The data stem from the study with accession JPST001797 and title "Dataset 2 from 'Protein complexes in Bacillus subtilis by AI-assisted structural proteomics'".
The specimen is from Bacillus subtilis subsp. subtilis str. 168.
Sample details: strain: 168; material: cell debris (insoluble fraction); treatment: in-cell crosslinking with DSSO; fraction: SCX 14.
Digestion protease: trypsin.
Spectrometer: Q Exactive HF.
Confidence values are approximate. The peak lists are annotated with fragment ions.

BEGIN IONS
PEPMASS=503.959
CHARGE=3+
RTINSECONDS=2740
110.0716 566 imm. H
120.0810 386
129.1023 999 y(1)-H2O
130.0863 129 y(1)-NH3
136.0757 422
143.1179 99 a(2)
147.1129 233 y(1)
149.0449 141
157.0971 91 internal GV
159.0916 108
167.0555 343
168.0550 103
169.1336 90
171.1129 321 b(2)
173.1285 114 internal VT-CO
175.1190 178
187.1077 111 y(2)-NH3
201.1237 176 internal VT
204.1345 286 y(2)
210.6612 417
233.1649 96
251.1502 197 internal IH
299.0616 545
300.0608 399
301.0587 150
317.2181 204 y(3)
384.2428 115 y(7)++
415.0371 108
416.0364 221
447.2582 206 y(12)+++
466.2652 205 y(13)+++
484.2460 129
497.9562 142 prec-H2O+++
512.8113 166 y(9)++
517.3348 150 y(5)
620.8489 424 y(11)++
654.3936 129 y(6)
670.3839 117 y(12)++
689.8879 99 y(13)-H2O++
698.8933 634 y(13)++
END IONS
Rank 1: IGVTDKEIHSILGK
Confidence: high
Elemental formula: C67H116N18O21; Theoretical neutral mass: 1508.8562 Da; Intensity explained: 61%; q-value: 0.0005; Protein match: Uncharacterized ABC transporter permease YvcS (yvcS, O06981); Position in protein: 567-580; Taxon: Bacillus subtilis; Observed mass: 1508.855 Da; Stretches of unproven order: T4-D5, K6-E7, S10-I11